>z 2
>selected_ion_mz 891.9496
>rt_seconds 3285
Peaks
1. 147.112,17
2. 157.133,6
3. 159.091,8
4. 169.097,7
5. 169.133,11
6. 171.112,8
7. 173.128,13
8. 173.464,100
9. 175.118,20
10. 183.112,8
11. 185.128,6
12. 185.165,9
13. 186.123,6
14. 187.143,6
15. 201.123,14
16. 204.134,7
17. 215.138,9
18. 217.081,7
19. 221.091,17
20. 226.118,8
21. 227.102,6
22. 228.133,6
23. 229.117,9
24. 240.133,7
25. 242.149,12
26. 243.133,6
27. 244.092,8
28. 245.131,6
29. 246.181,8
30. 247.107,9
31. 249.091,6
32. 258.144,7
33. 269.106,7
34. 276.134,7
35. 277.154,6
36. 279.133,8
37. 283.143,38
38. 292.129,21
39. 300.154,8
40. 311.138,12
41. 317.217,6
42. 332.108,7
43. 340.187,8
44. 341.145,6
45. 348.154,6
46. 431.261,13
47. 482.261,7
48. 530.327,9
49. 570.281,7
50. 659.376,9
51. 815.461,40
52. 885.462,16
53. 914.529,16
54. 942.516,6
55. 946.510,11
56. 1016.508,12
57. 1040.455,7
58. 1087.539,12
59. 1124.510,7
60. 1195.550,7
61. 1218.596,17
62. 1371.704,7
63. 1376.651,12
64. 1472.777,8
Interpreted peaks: y1 = 147.112, int(GAV) = 228.133, y2 = 246.181, a2 = 283.143, b2 = 311.138, y3 = 317.217, y5 = 431.261, y6 = 530.327, y7 = 659.376, y9 = 815.461, y10 = 914.529, y14 = 1371.704
Sequence: FYTNDDLVGVEVGGAVK
P(correct): 99%
Modified residues: none; Molecular formula: C80H123N19O27; Backbone bonds with an ion: 10 of 16; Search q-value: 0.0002; Residues the ladder does not order: F1-Y2, N4-L7, G9-V10
Probable second peptide in the scan: YGALGTMAMGEGGPELVK/2 at m/z 890.93, with b2 = 221.091, b3 = 292.129, y9 = 885.462, y10 = 1016.508, y11 = 1087.539, y14 = 1376.651

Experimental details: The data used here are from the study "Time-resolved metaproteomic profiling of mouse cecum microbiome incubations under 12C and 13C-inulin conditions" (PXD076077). Protease: trypsin. Precursors were fragmented using HCD; instrument: Orbitrap Fusion.